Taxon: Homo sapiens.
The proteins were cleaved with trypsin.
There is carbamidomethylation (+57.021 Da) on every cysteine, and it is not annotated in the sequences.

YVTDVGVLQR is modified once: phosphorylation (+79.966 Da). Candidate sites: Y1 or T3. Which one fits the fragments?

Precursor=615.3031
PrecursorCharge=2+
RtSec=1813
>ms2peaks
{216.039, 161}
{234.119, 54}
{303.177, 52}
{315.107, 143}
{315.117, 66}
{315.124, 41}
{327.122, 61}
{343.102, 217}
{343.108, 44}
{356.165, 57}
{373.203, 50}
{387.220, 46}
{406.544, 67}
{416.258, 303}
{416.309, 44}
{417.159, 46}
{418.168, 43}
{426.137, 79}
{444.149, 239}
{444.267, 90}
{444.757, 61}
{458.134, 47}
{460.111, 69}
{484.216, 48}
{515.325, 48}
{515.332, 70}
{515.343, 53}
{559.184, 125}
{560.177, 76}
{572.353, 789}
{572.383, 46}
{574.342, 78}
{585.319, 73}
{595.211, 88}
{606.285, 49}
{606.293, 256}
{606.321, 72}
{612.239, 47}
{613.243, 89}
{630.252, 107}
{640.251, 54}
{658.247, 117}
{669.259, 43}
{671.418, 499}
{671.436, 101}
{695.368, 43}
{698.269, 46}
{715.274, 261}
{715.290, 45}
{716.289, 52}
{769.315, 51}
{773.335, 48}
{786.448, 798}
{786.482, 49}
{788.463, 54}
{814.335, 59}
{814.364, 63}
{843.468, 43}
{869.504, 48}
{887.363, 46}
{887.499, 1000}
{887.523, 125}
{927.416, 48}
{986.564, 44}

b2 at 343.108, y8 at 887.499 and y9 at 986.564 can be matched with the modification on Y1, but not with it on T3. The modification is assigned to Y1: Y[Phospho]VTDVGVLQR.

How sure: almost certain, 99%
Labelled peaks: 887.499 y8, 786.448 y7, 572.353 y5, 671.418 y6, 416.258 y3, 715.274 b6, 606.293 p-H2O(2+), 444.149 b3, 216.039 a1, 315.107 a2, 559.184 b4, 658.247 b5, 630.252 a5, 426.137 b3-H2O, 515.332 y4, 814.335 b7, 640.251 b5-H2O, 303.177 y2, 927.416 b8, 343.108 b2, 986.564 y9